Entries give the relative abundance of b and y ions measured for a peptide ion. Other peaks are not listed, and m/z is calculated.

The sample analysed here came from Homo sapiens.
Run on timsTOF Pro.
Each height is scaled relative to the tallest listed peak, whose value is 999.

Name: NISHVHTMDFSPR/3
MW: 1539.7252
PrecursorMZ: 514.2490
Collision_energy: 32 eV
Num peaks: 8
272.172 485 y2
359.204 415 y3
506.272 880 y4
613.790 999 y10^2
621.299 297 y5
752.340 722 y6
853.387 455 y7
990.446 910 y8

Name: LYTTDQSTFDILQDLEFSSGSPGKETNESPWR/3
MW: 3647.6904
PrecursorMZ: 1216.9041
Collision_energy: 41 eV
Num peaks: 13
479.250 405 b4
594.277 594 b5
722.336 586 b6
766.360 492 y14^2
889.416 615 y7
910.415 478 b8
947.932 999 y17^2
1057.484 282 b9
1061.987 485 y19^2
1126.017 861 y20^2
1182.559 622 y21^2
1370.148 586 y24^2
1464.188 536 y26^2

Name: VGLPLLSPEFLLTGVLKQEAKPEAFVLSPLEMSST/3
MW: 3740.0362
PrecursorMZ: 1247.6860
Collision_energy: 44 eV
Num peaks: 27
270.181 291 b3
367.234 266 b4
425.170 228 y4
480.318 701 b5
554.213 210 y5
593.402 999 b6
680.434 358 b7
764.349 284 y7
818.419 207 y15^2
851.382 133 y8
853.937 266 y16^2
906.529 217 b9
964.466 386 y9
982.488 165 y18^2
1018.096 203 b19^2
1053.598 294 b10
1053.614 221 b20^2
1063.534 252 y10
1103.077 168 y20^2
1117.662 333 b21^2
1166.682 147 b11
1230.709 333 b23^2
1339.762 221 b25^2
1482.786 266 y27^2
1489.354 371 b28^2
1531.312 407 y28^2
1574.828 224 y29^2

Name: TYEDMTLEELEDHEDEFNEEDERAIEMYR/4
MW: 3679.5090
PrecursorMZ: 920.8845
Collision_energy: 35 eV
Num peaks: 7
394.161 519 b3
469.223 743 y3
509.188 186 b4
534.269 751 y8^2
640.228 519 b5
854.360 999 b7
1672.174 70 b27^2